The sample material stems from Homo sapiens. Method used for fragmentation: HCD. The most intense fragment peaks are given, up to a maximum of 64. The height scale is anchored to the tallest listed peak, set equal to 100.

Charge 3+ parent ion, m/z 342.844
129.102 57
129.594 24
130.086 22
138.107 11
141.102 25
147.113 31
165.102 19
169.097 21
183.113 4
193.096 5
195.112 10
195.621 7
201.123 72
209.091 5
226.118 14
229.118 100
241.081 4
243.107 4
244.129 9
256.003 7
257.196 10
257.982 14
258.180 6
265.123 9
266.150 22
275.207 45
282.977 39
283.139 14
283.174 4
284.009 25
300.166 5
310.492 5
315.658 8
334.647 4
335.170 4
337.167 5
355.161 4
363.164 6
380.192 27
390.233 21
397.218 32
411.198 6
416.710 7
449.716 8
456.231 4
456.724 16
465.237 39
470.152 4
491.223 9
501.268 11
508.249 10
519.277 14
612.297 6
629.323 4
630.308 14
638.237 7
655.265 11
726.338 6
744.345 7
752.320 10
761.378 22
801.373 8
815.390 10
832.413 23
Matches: {"PPANQEDKK": "99%"}
Modified residues: none | Elemental formula: C43H71N13O16 | Theoretical neutral mass: 1025.5142 Da | Explained intensity: 60% | Protein: Nucleoplasmin-2 (NPM2, Q86SE8) | Location: 66-74 | Protein's organism: Homo sapiens
Annotated peaks: {"y1-H2O+": 129.102, "y2-NH3++": 129.594, "y1-NH3+": 130.086, "y2++": 138.107, "PA-CO internal": 141.102, "y1+": 147.113, "PA internal": 169.097, "b2+": 195.112, "y3++": 195.621, "NQ internal": 243.107, "DK internal": 244.129, "y2-H2O+": 257.196, "y2-NH3+": 258.180, "b3+": 266.150, "y2+": 275.207, "PAN internal": 283.139, "y8+++": 310.492, "y5-NH3++": 315.658, "p-NH3+++": 337.167, "b4-NH3+": 363.164, "b4+": 380.192, "y3+": 390.233, "PANQ internal": 411.198, "y7++": 416.710, "y8-H2O++": 456.231, "y8-NH3++": 456.724, "y8++": 465.237, "b5-NH3+": 491.223, "y4-H2O+": 501.268, "b5+": 508.249, "y4+": 519.277, "y5-H2O+": 629.323, "y5-NH3+": 630.308, "PANQED internal": 655.265, "y6-NH3+": 744.345, "b7+": 752.320, "y6+": 761.378, "y7-NH3+": 815.390, "y7+": 832.413}